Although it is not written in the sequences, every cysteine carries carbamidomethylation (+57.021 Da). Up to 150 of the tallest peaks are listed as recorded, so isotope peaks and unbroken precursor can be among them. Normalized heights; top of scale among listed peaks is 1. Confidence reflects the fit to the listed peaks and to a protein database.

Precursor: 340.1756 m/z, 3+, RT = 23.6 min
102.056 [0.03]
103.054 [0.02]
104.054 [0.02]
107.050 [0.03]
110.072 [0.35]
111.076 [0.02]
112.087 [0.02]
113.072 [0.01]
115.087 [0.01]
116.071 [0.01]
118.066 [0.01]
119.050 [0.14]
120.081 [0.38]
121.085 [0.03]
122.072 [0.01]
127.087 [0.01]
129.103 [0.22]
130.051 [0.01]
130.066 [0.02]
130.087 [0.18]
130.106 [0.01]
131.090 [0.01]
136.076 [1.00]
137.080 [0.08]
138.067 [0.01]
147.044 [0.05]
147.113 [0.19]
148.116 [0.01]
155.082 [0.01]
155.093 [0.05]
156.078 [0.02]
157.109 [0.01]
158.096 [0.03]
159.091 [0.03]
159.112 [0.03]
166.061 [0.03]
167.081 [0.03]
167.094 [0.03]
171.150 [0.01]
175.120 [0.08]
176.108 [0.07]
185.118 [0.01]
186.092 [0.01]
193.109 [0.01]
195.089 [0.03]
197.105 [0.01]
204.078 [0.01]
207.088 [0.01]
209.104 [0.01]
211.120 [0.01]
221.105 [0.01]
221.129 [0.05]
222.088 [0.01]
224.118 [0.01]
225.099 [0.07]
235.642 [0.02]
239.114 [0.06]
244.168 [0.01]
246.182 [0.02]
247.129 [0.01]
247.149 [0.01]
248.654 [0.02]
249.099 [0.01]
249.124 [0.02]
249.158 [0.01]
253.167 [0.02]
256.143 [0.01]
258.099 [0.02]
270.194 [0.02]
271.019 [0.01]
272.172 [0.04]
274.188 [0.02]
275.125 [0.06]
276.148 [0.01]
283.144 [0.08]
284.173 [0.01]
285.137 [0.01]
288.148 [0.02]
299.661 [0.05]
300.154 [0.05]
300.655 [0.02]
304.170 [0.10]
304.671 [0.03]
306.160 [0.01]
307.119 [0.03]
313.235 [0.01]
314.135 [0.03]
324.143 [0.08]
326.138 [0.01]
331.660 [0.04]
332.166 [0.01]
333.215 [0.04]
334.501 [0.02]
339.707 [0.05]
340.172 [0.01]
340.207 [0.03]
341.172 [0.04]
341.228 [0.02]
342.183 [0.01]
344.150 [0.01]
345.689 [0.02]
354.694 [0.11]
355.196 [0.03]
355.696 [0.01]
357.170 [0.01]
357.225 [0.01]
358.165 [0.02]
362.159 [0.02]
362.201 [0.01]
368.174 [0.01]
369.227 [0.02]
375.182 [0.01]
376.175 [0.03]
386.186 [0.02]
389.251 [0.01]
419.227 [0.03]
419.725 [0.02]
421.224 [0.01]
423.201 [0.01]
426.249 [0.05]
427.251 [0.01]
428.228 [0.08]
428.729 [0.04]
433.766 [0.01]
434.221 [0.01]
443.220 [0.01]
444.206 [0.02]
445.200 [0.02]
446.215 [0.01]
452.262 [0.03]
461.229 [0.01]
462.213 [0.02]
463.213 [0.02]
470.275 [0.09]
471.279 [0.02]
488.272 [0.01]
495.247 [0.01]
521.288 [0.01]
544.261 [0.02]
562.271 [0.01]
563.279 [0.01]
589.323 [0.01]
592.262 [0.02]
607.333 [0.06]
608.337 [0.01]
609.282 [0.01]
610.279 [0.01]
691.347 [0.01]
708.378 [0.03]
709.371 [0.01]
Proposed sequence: YFTHHSVK
ID confidence: near certain
Runners-up: none
PTMs: none
Error: +1.7 ppm
Explained intensity: 65%
Source protein: Polyamine-transporting ATPase 13A3 (ATP13A3, Q9H7F0)
Position in protein: 139-146
Taxon: Homo sapiens
Neutral mass: 1017.505 Da
Residues the ladder does not order: none
What each peak is: 110.072 is imm(H) | 111.076 is imm(H) M+1 | 120.081 is imm(F) | 121.085 is imm(F) M+1 | 129.103 is y1-18 | 130.087 is y1-17 | 131.090 is y1-17 M+1 | 136.076 is imm(Y) | 137.080 is imm(Y) M+1 | 147.113 is y1 | 148.116 is y1 M+1 | 197.105 is internal HS-28 | 207.088 is internal HS-18 | 211.120 is internal TH-28 | 221.105 is internal TH-18 | 221.129 is internal FT-28 | 225.099 is internal HS | 235.642 is y4(2+) | 239.114 is internal TH | 246.182 is y2 | 249.124 is internal FT | 275.125 is b4(2+) | 283.144 is a2 | 304.170 is y5(2+) | 304.671 is y5(2+) M+1 | 333.215 is y3 | 334.501 is precursor-17(3+) | 344.150 is internal HHS-18 | 345.689 is y6-18(2+) | 354.694 is y6(2+) | 355.196 is y6(2+) M+1 | 355.696 is y6(2+) M+2 | 358.165 is internal THH-18 | 362.159 is internal HHS | 368.174 is internal FTH-18 | 376.175 is internal THH | 386.186 is internal FTH | 419.227 is y7-18(2+) | 419.725 is y7-18(2+) M+1 | 428.228 is y7(2+) | 428.729 is y7(2+) M+1 | 452.262 is y4-18 | 461.229 is internal HHSV | 470.275 is y4 | 471.279 is y4 M+1 | 589.323 is y5-18 | 607.333 is y5 | 608.337 is y5 M+1 | 708.378 is y6

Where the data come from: Taxonomy: Homo sapiens. Sample conditions: material: cells; extract: HLA class I bound peptides (immunoprecipitation); fraction: SCX fraction 3. Fragmentation mode: HCD.